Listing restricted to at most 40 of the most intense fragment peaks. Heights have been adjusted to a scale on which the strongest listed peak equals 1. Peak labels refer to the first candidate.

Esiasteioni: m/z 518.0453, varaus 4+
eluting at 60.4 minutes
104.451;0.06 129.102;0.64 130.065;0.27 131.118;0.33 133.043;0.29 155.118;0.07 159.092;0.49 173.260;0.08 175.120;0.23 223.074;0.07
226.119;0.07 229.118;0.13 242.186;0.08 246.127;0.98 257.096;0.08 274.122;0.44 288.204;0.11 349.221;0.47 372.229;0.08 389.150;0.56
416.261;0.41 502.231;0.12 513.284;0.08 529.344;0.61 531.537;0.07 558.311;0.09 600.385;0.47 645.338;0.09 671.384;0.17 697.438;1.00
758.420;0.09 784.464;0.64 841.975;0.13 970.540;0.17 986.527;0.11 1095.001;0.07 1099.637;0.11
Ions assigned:
133.043 → imm(C(cam))
159.092 → imm(W)
175.120 → y1
229.118 → int LD
242.186 → int LK
246.127 → a2
274.122 → b2
288.204 → y2
349.221 → y6(2+)
389.150 → int C[Carbamidomethyl]LD
416.261 → y3
502.231 → b4
529.344 → y4
600.385 → y5
671.384 → y11(2+)
697.438 → y6
784.464 → y7
841.975 → y14(2+)
970.540 → y8
1099.637 → b9
ID: IC[Carbamidomethyl]LDILKDKWSPALQIR
Est. probability: 99%
Monoisotopic mass: 2068.1503 Da
Matched intensity: 76%
Source protein: Ubiquitin-conjugating enzyme E2 N (UBE2N, P61088)
Protein's organism: Homo sapiens
Neutral mass: 2068.152 Da
Order taken from the database: I1-C2, K7-K9

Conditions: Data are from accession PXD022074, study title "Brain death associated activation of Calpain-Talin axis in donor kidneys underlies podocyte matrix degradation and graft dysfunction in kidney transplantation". In terms of species, the sample is from Homo sapiens. The sample: run type: fraction series; material: kidney cortex biopsy, pooled; fraction: gel slice 22. Digestion enzyme: trypsin. The data come from Q Exactive HF.